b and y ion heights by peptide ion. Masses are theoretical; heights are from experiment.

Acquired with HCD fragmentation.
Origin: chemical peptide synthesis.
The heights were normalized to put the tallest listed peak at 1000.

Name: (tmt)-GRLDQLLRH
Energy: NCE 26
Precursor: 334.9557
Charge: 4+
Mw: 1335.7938
m_z: [156.077,213.135,222.150,269.677,278.692,312.178,336.206,394.582,400.235,425.262,456.777,513.319,538.346,671.404,799.462]
intensity: [210,10,40,10,10,170,1000,70,430,280,80,50,50,20,20]
ann: ["y1","y3 2+","b2 2+","y4 2+","b3 2+","y2","b4 2+","b8 3+","b5 2+","y3","b6 2+","b7 2+","y4","b4","b5"]

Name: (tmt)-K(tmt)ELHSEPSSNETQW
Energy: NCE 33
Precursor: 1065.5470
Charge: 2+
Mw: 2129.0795
m_z: [333.156,434.203,587.428,640.374,683.890,716.471,727.406,784.428,829.555,848.949,899.473,948.406,963.502,966.614,1053.646,1182.688,1301.539,1366.773,1414.623]
intensity: [90,30,150,100,160,290,120,470,250,1000,530,370,850,380,230,770,40,40,50]
ann: ["y2","y3","b1","b7 2+","b8 2+","b2","b9 2+","b10 2+","b3","b11 2+","b12 2+","y8","b13 2+","b4","b5","b6","y11","b8","y12"]

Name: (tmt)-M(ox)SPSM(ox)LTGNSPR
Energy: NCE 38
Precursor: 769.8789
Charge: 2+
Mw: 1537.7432
m_z: [175.119,272.172,359.204,377.206,464.238,473.247,530.268,538.264,631.316,648.322,744.400,795.358,891.435,978.467,1009.490,1075.520,1162.552]
intensity: [625,1000,286,1000,625,268,982,107,447,143,411,143,125,107,232,714,196]
ann: ["y1","y2","y3","b1","b2","y4","y5","y10 2+","y6","b4","y7","b5","y8","y9","b7","y10","y11"]

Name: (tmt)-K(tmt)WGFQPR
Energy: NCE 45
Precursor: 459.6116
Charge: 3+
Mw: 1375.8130
m_z: [175.119,272.172,294.218,387.257,400.230,415.768,489.302,547.299,553.332,587.428,604.320,773.507,790.399,830.529,977.597]
intensity: [490,510,240,200,70,1000,110,90,30,100,280,20,340,70,20]
ann: ["y1","y2","b1 2+","b2 2+","y3","b3 2+","b4 2+","y4","b5 2+","b1","y5","b2","y6","b3","b4"]

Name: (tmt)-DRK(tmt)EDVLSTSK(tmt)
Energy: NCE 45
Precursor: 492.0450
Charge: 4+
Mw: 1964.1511
m_z: [251.153,329.871,345.197,368.213,376.276,401.236,438.931,463.308,467.942,494.303,501.298,551.816,564.355,601.351,651.387,657.893,701.409,764.472,863.540]
intensity: [20,100,50,1000,180,70,40,290,10,30,10,310,130,50,160,20,10,20,30]
ann: ["b2 2+","b4 3+","b1","b5 3+","y1","b6 3+","b7 3+","y2","b8 3+","b4 2+","b2","b5 2+","y3","b6 2+","y4","b7 2+","b8 2+","y5","y6"]

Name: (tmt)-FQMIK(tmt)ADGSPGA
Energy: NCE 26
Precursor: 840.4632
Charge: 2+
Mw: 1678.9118
m_z: [244.129,377.239,505.297,589.362,636.338,646.875,675.386,718.902,749.422,767.429,795.939,931.505,1044.589,1175.629,1177.717,1303.688,1436.797]
intensity: [180,80,60,40,60,1000,80,750,60,30,110,50,30,30,20,30,30]
ann: ["y3","b1","b2","b6 2+","b3","b7 2+","b8 2+","b9 2+","b4","b10 2+","b11 2+","y8","y9","y10","b6","y11","b9"]

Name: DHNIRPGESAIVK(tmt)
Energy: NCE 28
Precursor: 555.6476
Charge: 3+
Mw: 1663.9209
m_z: [238.176,253.093,318.664,367.136,376.276,460.223,475.344,503.739,515.311,539.257,588.428,593.361,595.799,636.321,645.333,649.903,706.925,746.497,1077.507]
intensity: [71,524,48,71,524,71,643,143,48,524,190,143,238,71,95,286,1000,71,143]
ann: ["y2 2+","b2","b5 2+","b3","y1","b8 2+","y2","b9 2+","y8 2+","b10 2+","y3","y9 2+","b11 2+","b5","b12 2+","y10 2+","y11 2+","y5","b10"]

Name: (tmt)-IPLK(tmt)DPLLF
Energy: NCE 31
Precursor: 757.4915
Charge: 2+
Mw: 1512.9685
m_z: [279.170,343.254,455.828,489.307,513.342,553.391,561.868,586.368,618.410,674.952,910.649,961.592,1025.676,1074.676,1171.729]
intensity: [10,490,30,40,1000,10,30,70,310,400,10,30,70,10,650]
ann: ["y2","b1","b4 2+","y4","b5 2+","b3","b6 2+","y8 2+","b7 2+","b8 2+","b4","y6","b5","y7","y8"]

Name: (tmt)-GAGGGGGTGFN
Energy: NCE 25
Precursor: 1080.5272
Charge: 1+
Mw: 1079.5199
m_z: [287.192,358.229,415.250,472.272,495.220,529.293,586.315,609.263,643.336,666.284,723.306,744.384,794.343,801.405,948.474]
intensity: [100,330,220,210,10,240,240,20,250,40,110,480,110,350,1000]
ann: ["b1","b2","b3","b4","y5","b5","b6","y7","b7","y8","y9","b8","y10","b9","b10"]

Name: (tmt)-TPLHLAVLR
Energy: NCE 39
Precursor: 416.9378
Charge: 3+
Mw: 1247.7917
m_z: [175.119,288.203,331.218,339.710,354.729,387.271,396.252,428.271,431.771,458.309,541.355,571.393,678.414,708.452]
intensity: [300,57,557,186,86,100,43,43,43,586,1000,514,43,86]
ann: ["y1","y2","b1","b4 2+","y6 2+","y3","b5 2+","b2","b6 2+","y4","b3","y5","b4","y6"]

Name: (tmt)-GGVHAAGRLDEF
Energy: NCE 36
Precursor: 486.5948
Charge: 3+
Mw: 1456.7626
m_z: [166.086,290.674,326.192,361.711,443.282,468.272,508.251,580.340,582.328,646.849,722.415,736.362,807.400,878.437]
intensity: [140,640,120,30,1000,20,20,110,150,70,10,140,320,290]
ann: ["y1","b4 2+","b5 2+","b6 2+","b3","b8 2+","y9 2+","b4","b10 2+","b11 2+","b6","y6","y7","y8"]

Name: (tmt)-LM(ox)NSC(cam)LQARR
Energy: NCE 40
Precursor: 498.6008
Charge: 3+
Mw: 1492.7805
m_z: [175.119,201.632,265.662,322.204,331.220,343.254,402.257,445.735,490.290,502.756,530.316,604.333,643.400,691.365,803.430,851.395,890.463,1004.505]
intensity: [1000,40,50,100,20,430,80,70,150,180,100,90,80,80,30,40,30,20]
ann: ["y1","y3 2+","y4 2+","y5 2+","y2","b1","y3","y7 2+","b2","y8 2+","y4","b3","y5","b4","y6","b5","y7","y8"]